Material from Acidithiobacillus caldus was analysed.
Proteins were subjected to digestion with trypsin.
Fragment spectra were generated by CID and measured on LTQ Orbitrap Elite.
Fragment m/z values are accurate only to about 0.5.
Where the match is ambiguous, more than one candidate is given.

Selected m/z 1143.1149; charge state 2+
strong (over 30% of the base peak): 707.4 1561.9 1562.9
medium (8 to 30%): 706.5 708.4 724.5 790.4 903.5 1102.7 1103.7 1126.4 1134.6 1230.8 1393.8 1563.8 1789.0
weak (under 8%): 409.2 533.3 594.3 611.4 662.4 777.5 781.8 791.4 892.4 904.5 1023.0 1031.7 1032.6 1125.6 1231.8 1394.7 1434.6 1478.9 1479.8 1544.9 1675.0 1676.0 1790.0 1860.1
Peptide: QLLAANLPAYQAQIQEMNLR
Est. probability: 99%
Modified residues: none; Calculated monoisotopic mass: 2284.1998 Da; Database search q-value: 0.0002; Neutral mass: 2284.215 Da
Interpreted peaks: {"b4-NH3": 409.2, "y4": 533.3, "b6-NH3": 594.3, "b6": 611.4, "y5": 662.4, "b7-H2O": 706.5, "b7-NH3": 707.4, "b7-NH3 isotope": 708.4, "b7": 724.5, "y6": 790.4, "y6 isotope": 791.4, "y7": 903.5, "y7 isotope": 904.5, "y8": 1031.7, "y8 isotope": 1032.6, "y9": 1102.7, "y9 isotope": 1103.7, "y10": 1230.8, "y10 isotope": 1231.8, "y11": 1393.8, "y11 isotope": 1394.7, "b14-NH3": 1478.9, "b14-NH3 isotope": 1479.8, "y13-NH3": 1544.9, "y13": 1561.9, "y13 isotope": 1562.9, "y14": 1675.0, "y14 isotope": 1676.0, "y15": 1789.0, "y15 isotope": 1790.0, "y16": 1860.1}